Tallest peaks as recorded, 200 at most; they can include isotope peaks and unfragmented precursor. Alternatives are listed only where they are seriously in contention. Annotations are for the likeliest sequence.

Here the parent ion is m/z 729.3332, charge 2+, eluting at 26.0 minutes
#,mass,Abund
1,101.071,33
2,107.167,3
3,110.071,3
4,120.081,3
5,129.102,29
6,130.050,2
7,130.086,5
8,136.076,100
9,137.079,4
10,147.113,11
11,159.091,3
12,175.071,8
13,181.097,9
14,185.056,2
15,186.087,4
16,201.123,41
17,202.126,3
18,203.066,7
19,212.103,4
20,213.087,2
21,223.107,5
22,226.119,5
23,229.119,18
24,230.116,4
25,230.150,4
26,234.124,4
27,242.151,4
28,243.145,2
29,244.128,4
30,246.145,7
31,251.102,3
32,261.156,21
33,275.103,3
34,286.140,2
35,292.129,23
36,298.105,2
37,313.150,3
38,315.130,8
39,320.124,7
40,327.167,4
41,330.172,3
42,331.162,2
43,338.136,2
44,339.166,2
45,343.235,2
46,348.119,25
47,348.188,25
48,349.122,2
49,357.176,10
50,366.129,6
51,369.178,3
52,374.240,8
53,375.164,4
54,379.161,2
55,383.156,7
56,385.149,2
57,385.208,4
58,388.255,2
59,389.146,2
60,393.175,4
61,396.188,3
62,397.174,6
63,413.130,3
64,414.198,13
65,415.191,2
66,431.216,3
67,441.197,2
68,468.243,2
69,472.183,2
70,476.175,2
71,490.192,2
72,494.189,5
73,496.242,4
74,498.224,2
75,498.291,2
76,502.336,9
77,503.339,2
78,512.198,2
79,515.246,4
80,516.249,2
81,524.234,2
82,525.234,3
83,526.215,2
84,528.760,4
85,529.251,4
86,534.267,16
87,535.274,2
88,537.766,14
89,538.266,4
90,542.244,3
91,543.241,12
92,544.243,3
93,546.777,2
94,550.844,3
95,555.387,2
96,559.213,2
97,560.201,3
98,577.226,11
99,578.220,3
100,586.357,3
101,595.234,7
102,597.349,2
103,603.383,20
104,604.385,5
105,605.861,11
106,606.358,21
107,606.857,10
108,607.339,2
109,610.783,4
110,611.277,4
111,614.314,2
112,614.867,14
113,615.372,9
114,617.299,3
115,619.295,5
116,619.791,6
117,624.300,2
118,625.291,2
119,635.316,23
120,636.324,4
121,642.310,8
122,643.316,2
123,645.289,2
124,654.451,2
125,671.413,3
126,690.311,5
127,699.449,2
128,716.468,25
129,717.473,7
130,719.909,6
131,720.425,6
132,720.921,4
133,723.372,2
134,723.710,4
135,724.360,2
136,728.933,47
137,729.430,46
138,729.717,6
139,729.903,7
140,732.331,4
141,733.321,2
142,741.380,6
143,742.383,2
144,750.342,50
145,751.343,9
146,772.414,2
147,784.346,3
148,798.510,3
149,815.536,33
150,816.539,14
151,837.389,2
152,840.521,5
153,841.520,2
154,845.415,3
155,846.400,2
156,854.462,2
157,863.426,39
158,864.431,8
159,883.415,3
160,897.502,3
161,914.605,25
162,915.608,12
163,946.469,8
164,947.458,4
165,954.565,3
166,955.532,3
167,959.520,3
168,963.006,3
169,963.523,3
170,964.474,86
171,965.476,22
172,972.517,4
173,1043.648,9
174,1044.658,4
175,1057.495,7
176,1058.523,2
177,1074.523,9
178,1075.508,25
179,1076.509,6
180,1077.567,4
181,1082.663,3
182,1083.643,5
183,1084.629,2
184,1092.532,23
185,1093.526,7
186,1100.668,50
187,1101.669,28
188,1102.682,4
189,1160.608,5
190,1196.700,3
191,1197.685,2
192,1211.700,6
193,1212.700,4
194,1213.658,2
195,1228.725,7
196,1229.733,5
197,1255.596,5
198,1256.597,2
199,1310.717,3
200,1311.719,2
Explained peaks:
Q immonium	101.071
y1-H2O+	129.102
y1-NH3+	130.086
Y immonium	136.076
Y immonium isotope	137.079
y1+	147.113
W immonium	159.091
a2+	175.071
b2-H2O+	185.056
b2+	203.066
SY-CO internal	223.107
y2-H2O+	243.145
y2-NH3+	244.128
SY internal	251.102
y2+	261.156
YQ internal	292.129
y3-NH3+	331.162
a3+	338.136
b3-H2O+	348.119
y3+	348.188
b3-H2O+ isotope	349.122
b3+	366.129
TWS internal	375.164
SYQ internal	379.161
YQT internal	393.175
TIDT internal	431.216
b4-H2O+	476.175
DTWS internal	490.192
b4+	494.189
IDTW internal	516.249
y4+	534.267
y4+ isotope	535.274
y9-H2O++	537.766
y9-H2O++ isotope	538.266
b5-H2O+	577.226
b5+	595.234
y5-H2O+	617.299
y10-H2O++	619.295
y10-NH3++	619.791
y5+	635.316
y5+ isotope	636.324
b6-H2O+	690.311
y6-H2O+	732.331
y6-NH3+	733.321
y6+	750.342
y6+ isotope	751.343
y7-H2O+	845.415
y7-NH3+	846.400
y7+	863.426
y7+ isotope	864.431
y8-H2O+	946.469
y8+	964.474
y8+ isotope	965.476
y9-H2O+	1074.523
y9-NH3+	1075.508
y9-NH3+ isotope	1076.509
y9+	1092.532
y9+ isotope	1093.526
y10+	1255.596
y10+ isotope	1256.597
Peptide call: DSYQTIDTWSNK
Posterior probability: 0.99
Error: +3.3 ppm | Share of listed intensity explained: 46% | Bonds covered: 10 of 11 | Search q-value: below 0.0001 | Protein's organism: Cellulophaga lytica | Observed mass: 1456.652 Da | Stretches of unproven order: D1-S2
Probably co-isolated: DLQGEVVITKLNK/2 at m/z 728.92, with b2+ 229.119, b3+ 357.176, y3+ 374.240, b4+ 414.198, y4+ 502.336, b5+ 543.241, y5+ 603.383, b6+ 642.310, y6+ 716.468, b7+ 741.380, y7+ 815.536, b8+ 854.462, y8+ 914.605, y9+ 1043.648, y10+ 1100.668, y11+ 1228.725

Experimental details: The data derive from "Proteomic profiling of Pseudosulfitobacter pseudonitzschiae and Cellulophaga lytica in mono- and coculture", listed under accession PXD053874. Species in the dataset: Cellulophaga lytica and Pseudosulfitobacter pseudonitzschiae. The sample: material: cells from agar colonies; medium: RMAR agar (1.2% agar). Digestion of the proteins employed trypsin. MS instrument: Orbitrap Exploris 480 | fragmentation: HCD.